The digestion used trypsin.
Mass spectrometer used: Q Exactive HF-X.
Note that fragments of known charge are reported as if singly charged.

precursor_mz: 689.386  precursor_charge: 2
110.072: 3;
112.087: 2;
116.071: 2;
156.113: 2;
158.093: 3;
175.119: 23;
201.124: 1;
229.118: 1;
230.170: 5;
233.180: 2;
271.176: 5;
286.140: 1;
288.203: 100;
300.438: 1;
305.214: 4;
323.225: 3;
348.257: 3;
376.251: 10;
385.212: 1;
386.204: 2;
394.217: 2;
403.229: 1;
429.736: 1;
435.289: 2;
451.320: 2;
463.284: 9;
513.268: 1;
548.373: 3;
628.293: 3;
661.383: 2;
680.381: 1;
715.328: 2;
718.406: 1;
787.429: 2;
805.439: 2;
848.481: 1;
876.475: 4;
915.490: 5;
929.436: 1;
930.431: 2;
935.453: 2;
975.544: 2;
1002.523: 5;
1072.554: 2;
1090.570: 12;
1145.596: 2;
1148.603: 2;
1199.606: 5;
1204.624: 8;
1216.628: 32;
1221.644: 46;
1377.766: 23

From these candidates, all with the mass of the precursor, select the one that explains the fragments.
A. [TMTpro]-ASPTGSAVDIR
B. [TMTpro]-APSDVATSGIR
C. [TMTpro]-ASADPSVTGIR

Answer: A
Ion matches (b and y): 13 for A, 5 for B and 7 for C.

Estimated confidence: high, 99%
Fragment annotation: 175.119 = y1, 288.203 = y2, 403.229 = y3, 915.490 = y9, 1002.523 = y10, 376.251 = b1, 463.284 = b2, 661.383 = b4, 718.406 = b5, 805.439 = b6, 876.475 = b7, 975.544 = b8, 1090.570 = b9, 158.093 = y1-NH3, 271.176 = y2-NH3, 386.204 = y3-NH3, 787.429 = b6-H2O, 1072.554 = b9-H2O, 348.257 = a1, 435.289 = a2, 848.481 = a7, 680.381 = parent-H2O^2, 1377.766 = parent, 201.124 = internal DI-CO, 229.118 = internal DI, 286.140 = internal SPT, 513.268 = internal PTGSAV, 112.087 = imm. R-NH3, 305.214 = whole tag